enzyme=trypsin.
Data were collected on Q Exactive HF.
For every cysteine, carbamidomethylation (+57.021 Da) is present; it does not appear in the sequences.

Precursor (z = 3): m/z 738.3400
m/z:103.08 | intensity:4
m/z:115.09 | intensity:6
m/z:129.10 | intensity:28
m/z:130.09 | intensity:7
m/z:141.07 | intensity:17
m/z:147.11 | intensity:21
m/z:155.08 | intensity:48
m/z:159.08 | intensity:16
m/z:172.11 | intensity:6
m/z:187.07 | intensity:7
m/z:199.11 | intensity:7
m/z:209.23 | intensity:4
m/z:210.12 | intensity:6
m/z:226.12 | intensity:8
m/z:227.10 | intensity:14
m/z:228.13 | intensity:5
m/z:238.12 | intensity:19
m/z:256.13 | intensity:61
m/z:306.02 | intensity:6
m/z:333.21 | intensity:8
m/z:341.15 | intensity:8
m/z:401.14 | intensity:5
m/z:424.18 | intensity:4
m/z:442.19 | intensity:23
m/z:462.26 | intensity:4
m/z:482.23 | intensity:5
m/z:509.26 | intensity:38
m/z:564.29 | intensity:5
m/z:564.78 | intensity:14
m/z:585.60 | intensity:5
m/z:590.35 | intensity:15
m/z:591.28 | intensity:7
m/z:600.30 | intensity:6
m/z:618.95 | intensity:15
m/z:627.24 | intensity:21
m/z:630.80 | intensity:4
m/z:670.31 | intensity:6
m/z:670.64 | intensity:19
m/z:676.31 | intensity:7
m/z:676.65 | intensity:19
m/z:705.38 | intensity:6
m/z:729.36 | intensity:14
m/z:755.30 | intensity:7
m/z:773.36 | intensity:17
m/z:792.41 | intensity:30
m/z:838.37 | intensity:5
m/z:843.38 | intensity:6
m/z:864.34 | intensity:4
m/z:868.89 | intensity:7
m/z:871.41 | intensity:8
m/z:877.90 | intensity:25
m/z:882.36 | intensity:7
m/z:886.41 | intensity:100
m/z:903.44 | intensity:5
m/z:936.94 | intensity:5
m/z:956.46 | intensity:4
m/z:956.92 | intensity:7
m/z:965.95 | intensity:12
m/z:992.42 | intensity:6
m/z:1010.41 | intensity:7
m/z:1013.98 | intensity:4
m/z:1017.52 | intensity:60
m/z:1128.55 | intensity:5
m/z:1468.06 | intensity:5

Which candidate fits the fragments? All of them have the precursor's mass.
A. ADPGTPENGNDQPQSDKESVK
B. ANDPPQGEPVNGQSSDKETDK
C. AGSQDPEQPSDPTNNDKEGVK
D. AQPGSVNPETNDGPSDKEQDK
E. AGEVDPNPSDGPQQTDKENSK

Option A. Matched ions (b and y): 15 for A, 1 for B, 3 for C, 1 for D and 3 for E.

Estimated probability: 99%
Peak identities: y(1) = 147.11; y(3) = 333.21; y(4) = 462.26; y(5) = 590.35; y(6) = 705.38; y(7) = 792.41; y(9) = 1017.52; y(9)²⁺ = 509.26; y(14)²⁺ = 773.36; y(16)²⁺ = 886.41; y(17)²⁺ = 936.94; y(19)²⁺ = 1013.98; y(19)³⁺ = 676.31; b(2) = 187.07; b(4) = 341.15; b(5) = 442.19; y(1)-H2O = 129.10; y(1)-NH3 = 130.09; y(8)-NH3 = 903.44; y(10)-NH3 = 1128.55; y(10)-H2O²⁺ = 564.29; y(10)-NH3²⁺ = 564.78; y(16)-NH3²⁺ = 877.90; y(18)-NH3²⁺ = 956.92; b(5)-H2O = 424.18; a(2) = 159.08; a(3) = 256.13; internal PG = 155.08; internal TP = 199.11; internal QP = 226.12; internal PE = 227.10; internal NGND = 401.14; internal PGTPE = 482.23; internal PENGND = 627.24